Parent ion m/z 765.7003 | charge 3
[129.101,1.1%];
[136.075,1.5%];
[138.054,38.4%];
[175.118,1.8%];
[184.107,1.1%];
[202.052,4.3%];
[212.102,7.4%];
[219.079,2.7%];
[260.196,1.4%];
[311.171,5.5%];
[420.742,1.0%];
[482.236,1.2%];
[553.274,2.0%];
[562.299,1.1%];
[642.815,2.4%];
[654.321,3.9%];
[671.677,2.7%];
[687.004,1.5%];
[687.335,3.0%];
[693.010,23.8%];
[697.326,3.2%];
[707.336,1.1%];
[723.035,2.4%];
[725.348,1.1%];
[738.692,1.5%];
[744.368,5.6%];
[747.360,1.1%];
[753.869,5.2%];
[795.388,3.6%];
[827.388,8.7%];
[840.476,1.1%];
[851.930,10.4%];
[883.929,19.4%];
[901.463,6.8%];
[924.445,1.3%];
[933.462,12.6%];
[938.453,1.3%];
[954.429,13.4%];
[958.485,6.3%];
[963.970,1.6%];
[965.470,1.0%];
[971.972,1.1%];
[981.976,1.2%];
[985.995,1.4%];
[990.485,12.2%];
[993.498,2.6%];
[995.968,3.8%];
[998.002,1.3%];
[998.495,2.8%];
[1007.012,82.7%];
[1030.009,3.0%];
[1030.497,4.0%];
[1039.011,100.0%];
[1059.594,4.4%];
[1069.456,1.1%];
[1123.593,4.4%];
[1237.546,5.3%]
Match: AM(ox)PNVLM(ox)LRPADGNETAGSYR
Confidence: 99%
Formula: C95H155N29O33S2 | Mass error: +0.3 ppm | Share of listed intensity explained: 79% | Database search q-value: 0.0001 | Protein match: transketolase (KIW84_066448, A0A9D4WI64) | Neutral mass: 2294.079 Da | Residues the ladder does not order: A1-M2, P10-A11, G13-E15, G18-Y20
Peak labels:
136.075: Imm-Y
175.118: y1
184.107: PN-CO internal
212.102: PN internal
219.079: b2
311.171: PNV internal
482.236: y4
553.274: y5
654.321: y6
693.010: y19³⁺
697.326: y13²⁺
744.368: precursor-CH4SO³⁺
753.869: y14²⁺
795.388: y15-CH4SO²⁺
827.388: y15²⁺
851.930: y16-CH4SO²⁺
883.929: y16²⁺
901.463: y17-CH4SO²⁺
933.462: y17²⁺
954.429: y9
958.485: y18-CH4SO²⁺
981.976: y18-NH3²⁺
990.485: y18²⁺
1007.012: y19-CH4SO²⁺
1030.009: y19-H2O²⁺
1030.497: y19-NH3²⁺
1039.011: y19²⁺
1069.456: y10
1237.546: y12

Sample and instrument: The sample originates from Lathyrus oleraceus. Sample conditions: material: chloroplast membrane fraction; extract: sucrose gradient membrane fraction, in-gel tryptic digest. Proteolysis was carried out with trypsin. Spectra from Orbitrap Eclipse.